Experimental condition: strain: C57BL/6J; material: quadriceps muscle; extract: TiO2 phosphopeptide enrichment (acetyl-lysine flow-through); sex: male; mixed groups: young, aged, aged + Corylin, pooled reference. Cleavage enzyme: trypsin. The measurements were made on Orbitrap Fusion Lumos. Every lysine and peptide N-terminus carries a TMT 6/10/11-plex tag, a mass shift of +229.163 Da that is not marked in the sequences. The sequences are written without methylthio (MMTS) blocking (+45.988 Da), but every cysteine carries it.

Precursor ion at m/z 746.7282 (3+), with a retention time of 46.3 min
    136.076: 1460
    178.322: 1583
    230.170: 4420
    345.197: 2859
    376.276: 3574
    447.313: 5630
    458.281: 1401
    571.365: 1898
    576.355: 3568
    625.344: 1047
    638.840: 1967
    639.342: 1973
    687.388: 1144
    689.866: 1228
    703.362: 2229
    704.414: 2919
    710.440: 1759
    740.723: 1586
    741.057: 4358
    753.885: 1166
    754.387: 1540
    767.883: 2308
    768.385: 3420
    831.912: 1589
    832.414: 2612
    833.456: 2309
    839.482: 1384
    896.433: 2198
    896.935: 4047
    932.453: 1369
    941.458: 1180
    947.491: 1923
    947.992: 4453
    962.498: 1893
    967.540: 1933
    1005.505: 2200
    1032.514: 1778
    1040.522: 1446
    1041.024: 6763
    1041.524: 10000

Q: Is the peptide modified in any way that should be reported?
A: No modifications to list.

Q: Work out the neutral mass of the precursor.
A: M = (m/z − 1.00728) × 3 = 2237.163 Da.

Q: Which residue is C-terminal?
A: Lysine, written K.

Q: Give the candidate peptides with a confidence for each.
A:
#1 DLLREQYEEEQEAK, probability 0.99

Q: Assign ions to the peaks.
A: 376.276 -> y1, 447.313 -> y2, 576.355 -> y3, 704.414 -> y4, 833.456 -> y5, 962.498 -> y6, 947.491 -> y13++, 345.197 -> b1, 458.281 -> b2, 571.365 -> b3, 638.840 -> b8++, 703.362 -> b9++, 767.883 -> b10++, 831.912 -> b11++, 896.433 -> b12++, 687.388 -> y4-NH3, 710.440 -> b4-NH3, 839.482 -> b5-NH3, 967.540 -> b6-NH3, 740.723 -> parent-H2O+++, 741.057 -> parent-NH3+++, 136.076 -> imm. Y, 230.170 -> tag ion, 639.342 -> b8++ isotope, 768.385 -> b10++ isotope, 832.414 -> b11++ isotope, 896.935 -> b12++ isotope

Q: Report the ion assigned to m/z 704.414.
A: That peak, m/z 704.414, is y4: the last 4 residues (QEAK), charge 1+.

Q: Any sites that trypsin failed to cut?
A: 1 left uncut: after R4.